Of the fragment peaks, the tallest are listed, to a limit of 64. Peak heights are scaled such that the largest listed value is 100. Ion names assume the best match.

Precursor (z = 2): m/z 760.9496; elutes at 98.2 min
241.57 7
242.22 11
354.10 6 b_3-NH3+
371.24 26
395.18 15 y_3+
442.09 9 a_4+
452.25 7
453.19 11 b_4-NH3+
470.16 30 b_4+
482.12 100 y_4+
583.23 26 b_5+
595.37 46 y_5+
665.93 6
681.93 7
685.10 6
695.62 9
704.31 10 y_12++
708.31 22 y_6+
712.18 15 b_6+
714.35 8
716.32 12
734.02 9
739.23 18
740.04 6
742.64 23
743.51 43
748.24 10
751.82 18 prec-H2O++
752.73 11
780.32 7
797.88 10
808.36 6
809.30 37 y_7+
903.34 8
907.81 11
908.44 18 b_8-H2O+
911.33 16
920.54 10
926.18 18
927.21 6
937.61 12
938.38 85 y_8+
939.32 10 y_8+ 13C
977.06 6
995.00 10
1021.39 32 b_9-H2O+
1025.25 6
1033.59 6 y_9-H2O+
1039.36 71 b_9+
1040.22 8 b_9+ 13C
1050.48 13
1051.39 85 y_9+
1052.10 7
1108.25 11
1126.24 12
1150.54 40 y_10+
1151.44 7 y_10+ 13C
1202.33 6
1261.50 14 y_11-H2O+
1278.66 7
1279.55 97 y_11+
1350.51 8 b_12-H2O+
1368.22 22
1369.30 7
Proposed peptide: LQEVIETLLSLEK[Label:13C(6)]
Conf.: 0.99
Calculated mass: 1519.8805 Da
Precursor error: +2.8 ppm
Explained intensity: 66%
Bond coverage: 10 of 12
From protein: 26S proteasome non-ATPase regulatory subunit 12 (Psmd12, Q9D8W5)
Protein's organism: Mus musculus
Neutral mass: 1519.885 Da

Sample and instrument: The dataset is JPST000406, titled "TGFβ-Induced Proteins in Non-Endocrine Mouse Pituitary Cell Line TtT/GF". The sample was taken from Mus musculus. TtT/GF cells SILAC-labelled (light Arg/Lys vs 13C6 Arg/Lys); vehicle (light) mixed with TGFβ or SB431542 (heavy) samples; proteins fractionated into about 24 fractions; LC-MS/MS on LTQ Orbitrap. Experimental condition: strain: TtT/GF; material: cultured cells; silac mix: vehicle (light) and TGFβ (heavy); fraction: fraction 3. Cleavage enzyme: trypsin. MS instrument: LTQ Orbitrap. Fragment m/z values are accurate only to about 0.5.